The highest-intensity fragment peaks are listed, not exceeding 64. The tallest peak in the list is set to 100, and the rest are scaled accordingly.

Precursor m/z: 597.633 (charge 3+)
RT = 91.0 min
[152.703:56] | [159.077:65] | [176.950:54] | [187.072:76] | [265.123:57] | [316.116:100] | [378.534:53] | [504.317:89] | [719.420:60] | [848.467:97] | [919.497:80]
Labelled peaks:
m/z 159.08: a2
m/z 187.07: b2
m/z 316.12: b3
m/z 504.32: y4
m/z 719.42: y6
m/z 848.47: y7
m/z 919.50: y8
Likeliest peptide: DAEITDQVAESQPFLK, fairly high, 90%
Mods: none; Formula: C78H123N19O29; Calculated mass: 1789.8734 Da; Explained intensity: 72%; Cleavages seen: 6 of 15; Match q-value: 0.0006; Protein: Calcium-transporting ATPase (BV898_08873, A0A1W0WP78); Position in protein: 1094-1109; Protein's organism: Hypsibius exemplaris; Observed mass: 1789.877 Da

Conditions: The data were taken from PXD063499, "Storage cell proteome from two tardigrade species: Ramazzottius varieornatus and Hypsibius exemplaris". The study covers Ramazzottius varieornatus and Hypsibius exemplaris. Conditions of this sample: material: storage cells; treatment: starved 48 h. Digestion of the proteins employed trypsin. Setup: Orbitrap Exploris 480, HCD.